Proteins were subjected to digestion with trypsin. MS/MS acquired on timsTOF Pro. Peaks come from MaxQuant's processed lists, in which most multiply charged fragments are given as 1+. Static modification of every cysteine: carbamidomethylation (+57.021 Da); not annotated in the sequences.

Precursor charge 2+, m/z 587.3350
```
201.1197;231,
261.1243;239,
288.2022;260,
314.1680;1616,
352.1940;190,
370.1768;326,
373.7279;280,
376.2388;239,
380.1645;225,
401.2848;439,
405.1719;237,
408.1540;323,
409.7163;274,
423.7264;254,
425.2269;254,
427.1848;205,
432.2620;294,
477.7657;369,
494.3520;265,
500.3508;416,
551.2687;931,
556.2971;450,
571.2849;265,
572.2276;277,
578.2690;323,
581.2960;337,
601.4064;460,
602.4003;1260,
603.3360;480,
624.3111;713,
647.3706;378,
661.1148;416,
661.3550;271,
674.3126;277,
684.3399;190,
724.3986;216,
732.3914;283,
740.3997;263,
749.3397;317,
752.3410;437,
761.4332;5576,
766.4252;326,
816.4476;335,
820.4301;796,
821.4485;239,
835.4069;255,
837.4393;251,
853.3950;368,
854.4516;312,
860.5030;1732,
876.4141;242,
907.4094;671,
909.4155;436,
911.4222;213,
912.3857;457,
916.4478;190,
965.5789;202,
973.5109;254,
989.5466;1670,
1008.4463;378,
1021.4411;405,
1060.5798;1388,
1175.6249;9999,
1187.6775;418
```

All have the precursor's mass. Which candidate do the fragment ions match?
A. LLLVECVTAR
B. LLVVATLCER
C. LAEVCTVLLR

C, sequence LAEVCTVLLR.

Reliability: 99%
Annotated peaks: 288.20 y2 | 314.17 b3 | 401.28 y3 | 500.35 y4 | 601.41 y5 | 674.31 b6 | 761.43 y6 | 860.50 y7 | 989.55 y8 | 1060.58 y9